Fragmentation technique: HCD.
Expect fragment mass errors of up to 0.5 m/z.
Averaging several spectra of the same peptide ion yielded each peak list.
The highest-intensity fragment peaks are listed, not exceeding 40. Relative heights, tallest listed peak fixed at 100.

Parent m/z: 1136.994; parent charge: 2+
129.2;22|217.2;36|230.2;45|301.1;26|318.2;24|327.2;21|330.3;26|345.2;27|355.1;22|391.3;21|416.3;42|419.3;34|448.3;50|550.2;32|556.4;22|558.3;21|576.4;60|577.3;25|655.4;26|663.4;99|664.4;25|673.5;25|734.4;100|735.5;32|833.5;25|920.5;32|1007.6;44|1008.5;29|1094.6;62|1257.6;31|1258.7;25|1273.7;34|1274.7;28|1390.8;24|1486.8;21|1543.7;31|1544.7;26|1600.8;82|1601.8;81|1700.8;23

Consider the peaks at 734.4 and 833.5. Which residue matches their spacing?
The observed gap, 99.1, agrees with the residue mass of valine (V), 99.1.

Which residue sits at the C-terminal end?
That is lysine (K).

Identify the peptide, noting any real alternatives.
SAAAGTDVGGGGDYSSSVASGAGDEK, very high

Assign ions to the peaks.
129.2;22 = y1-18|217.2;36 = ?|230.2;45 = b3|301.1;26 = b4|318.2;24 = ?|327.2;21 = ?|330.3;26 = a5|345.2;27 = ?|355.1;22 = ?|391.3;21 = y3|416.3;42 = ?|419.3;34 = ?|448.3;50 = y4|550.2;32 = ?|556.4;22 = b7-18|558.3;21 = y6-18|576.4;60 = y6|577.3;25 = y6 M+1|655.4;26 = b8-18|663.4;99 = y7|664.4;25 = y7 M+1|673.5;25 = b8|734.4;100 = y8|735.5;32 = y8 M+1|833.5;25 = y9|920.5;32 = y10|1007.6;44 = y11|1008.5;29 = y11 M+1|1094.6;62 = y12|1257.6;31 = y13|1258.7;25 = y13 M+1|1273.7;34 = ?|1274.7;28 = ?|1390.8;24 = ?|1486.8;21 = y16|1543.7;31 = y17|1544.7;26 = y17 M+1|1600.8;82 = y18|1601.8;81 = y18 M+1|1700.8;23 = ?

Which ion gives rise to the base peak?
m/z 734.4 is due to y8, that is, the last 8 residues (ASGAGDEK), charge 1+.

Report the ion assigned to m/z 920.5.
At m/z 920.5: y10, corresponding to the last 10 residues (SVASGAGDEK), charge 1+.